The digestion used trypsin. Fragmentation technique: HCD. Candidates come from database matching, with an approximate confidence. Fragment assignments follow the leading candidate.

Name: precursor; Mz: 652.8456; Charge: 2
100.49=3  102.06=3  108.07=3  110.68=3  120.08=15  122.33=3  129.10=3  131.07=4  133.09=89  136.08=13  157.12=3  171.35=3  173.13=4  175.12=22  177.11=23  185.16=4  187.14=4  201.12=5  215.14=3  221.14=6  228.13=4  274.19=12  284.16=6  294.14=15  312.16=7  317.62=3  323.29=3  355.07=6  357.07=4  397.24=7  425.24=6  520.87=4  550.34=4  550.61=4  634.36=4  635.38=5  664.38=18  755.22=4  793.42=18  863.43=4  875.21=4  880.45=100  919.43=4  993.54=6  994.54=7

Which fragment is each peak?
imm. E at 102.06; imm. Y at 136.08; int. TV-CO at 173.13; y(1)+ at 175.12; int. TV at 201.12; y(2)+ at 274.19; a(3)+ at 284.16; b(3)-H2O+ at 294.14; b(3)+ at 312.16; a(4)+ at 397.24; b(4)+ at 425.24; y(4)+ at 550.34; y(5)+ at 664.38; y(6)+ at 793.42; y(7)-NH3+ at 863.43; y(7)+ at 880.45; y(8)+ at 993.54; y(8)+ isotope at 994.54

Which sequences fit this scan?
1. [Gln->pyro-Glu]-QTVISENYLVR (99%)

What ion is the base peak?
Ion: y(7)+. m/z: 880.45. Corresponds to the last 7 residues (SENYLVR), charge 1+.

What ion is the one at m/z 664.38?
It is y(5)+ at m/z 664.38: the last 5 residues (NYLVR), charge 1+.

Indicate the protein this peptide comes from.
Dedicator of cytokinesis protein 2 (DOCK2, Q92608), residues 250 to 260.